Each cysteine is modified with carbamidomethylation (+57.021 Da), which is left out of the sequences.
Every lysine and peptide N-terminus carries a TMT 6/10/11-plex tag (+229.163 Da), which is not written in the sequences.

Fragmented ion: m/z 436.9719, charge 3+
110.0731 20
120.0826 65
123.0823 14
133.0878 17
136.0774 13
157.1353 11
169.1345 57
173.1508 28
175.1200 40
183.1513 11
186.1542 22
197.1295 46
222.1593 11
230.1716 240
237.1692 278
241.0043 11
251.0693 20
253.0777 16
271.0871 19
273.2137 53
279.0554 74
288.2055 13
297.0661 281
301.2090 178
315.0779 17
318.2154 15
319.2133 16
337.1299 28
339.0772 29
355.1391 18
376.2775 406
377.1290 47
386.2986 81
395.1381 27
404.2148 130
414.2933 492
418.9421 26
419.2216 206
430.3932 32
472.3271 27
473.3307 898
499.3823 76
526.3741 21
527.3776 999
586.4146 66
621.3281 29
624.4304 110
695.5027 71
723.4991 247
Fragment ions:
376.28	y1
473.33	y2
237.17	y2^2
586.41	y3
301.21	b1
414.29	b2
527.38	b3
624.43	b4
723.50	b5
273.21	a1
386.30	a2
499.38	a3
695.50	a5
169.13	internal PV-CO
197.13	internal PV
230.17	intact tag
Possible sequences:
  ALIPVLPK: near certain, 99%
Modifications: only the fixed ones
Chemical formula: C58[13C]8H115N11[15N]2O13
Bond coverage: 7 of 7
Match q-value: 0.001
Source protein: Polyribonucleotide nucleotidyltransferase (pnp, Q0KCT4)
Species: Cupriavidus necator
Neutral mass: 1307.894 Da
Order not fixed by the main ion series: none

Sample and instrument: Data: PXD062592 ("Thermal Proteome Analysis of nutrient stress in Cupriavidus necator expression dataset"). Sample origin: Cupriavidus necator H16. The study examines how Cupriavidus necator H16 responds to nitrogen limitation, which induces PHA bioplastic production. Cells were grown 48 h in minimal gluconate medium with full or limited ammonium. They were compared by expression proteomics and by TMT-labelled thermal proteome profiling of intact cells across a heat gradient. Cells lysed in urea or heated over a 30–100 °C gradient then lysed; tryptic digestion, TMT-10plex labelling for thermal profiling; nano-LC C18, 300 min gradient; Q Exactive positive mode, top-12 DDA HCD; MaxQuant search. The sample: strain: H16; material: cells. Protease used: trypsin. The data come from Q Exactive. Multiply charged fragments may be listed at their singly charged m/z, since the data were charge-deconvoluted.